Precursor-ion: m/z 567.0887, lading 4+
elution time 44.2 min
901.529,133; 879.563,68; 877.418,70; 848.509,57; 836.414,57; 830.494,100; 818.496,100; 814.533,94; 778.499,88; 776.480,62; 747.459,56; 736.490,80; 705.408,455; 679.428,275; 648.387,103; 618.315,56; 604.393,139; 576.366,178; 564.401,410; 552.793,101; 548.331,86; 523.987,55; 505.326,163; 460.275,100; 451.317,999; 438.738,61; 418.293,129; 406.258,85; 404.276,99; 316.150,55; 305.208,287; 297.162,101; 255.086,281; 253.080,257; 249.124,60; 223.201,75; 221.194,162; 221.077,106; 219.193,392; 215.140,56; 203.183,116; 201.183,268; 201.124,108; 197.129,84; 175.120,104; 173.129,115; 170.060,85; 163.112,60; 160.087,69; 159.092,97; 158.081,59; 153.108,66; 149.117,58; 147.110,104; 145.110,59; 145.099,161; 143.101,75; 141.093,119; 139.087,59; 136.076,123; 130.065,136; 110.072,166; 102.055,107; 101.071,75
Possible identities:
- K[iTRAQ8plex]DQEALDAQLITAIK[iTRAQ8plex], 60%
- [iTRAQ8plex]-KDQEALDAQLITAIK[iTRAQ8plex], 15%
Marked peaks (top candidate):
901.529,133 [?]; 879.563,68 [?]; 877.418,70 [?]; 848.509,57 [?]; 836.414,57 [?]; 830.494,100 [?]; 818.496,100 [?]; 814.533,94 [?]; 778.499,88 [?]; 776.480,62 [?]; 747.459,56 [?]; 736.490,80 [y4]; 705.408,455 [?]; 679.428,275 [?]; 648.387,103 [?]; 618.315,56 [?]; 604.393,139 [?]; 576.366,178 [?]; 564.401,410 [y2]; 552.793,101 [b7 2+]; 548.331,86 [b2]; 523.987,55 [?]; 505.326,163 [?]; 460.275,100 [?]; 451.317,999 [y1]; 438.738,61 [b5 2+]; 418.293,129 [?]; 406.258,85 [?]; 404.276,99 [?]; 316.150,55 [?]; 305.208,287 [?]; 297.162,101 [?]; 255.086,281 [?]; 253.080,257 [?]; 249.124,60 [?]; 223.201,75 [?]; 221.194,162 [?]; 221.077,106 [?]; 219.193,392 [?]; 215.140,56 [?]; 203.183,116 [?]; 201.183,268 [?]; 201.124,108 [?]; 197.129,84 [?]; 175.120,104 [?]; 173.129,115 [?]; 170.060,85 [?]; 163.112,60 [?]; 160.087,69 [?]; 159.092,97 [?]; 158.081,59 [?]; 153.108,66 [?]; 149.117,58 [?]; 147.110,104 [?]; 145.110,59 [?]; 145.099,161 [?]; 143.101,75 [?]; 141.093,119 [?]; 139.087,59 [?]; 136.076,123 [?]; 130.065,136 [?]; 110.072,166 [?]; 102.055,107 [E immonium]; 101.071,75 [Q immonium]

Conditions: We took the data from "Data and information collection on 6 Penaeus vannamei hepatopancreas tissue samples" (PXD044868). Origin (species): Penaeus vannamei. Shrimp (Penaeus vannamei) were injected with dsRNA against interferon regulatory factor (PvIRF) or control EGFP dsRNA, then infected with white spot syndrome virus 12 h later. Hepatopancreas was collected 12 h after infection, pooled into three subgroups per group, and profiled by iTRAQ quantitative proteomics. Sample conditions: material: hepatopancreas; treatment: white spot syndrome virus infection; time: 12 h post infection. Proteins were digested with trypsin. Recorded on Q Exactive HF.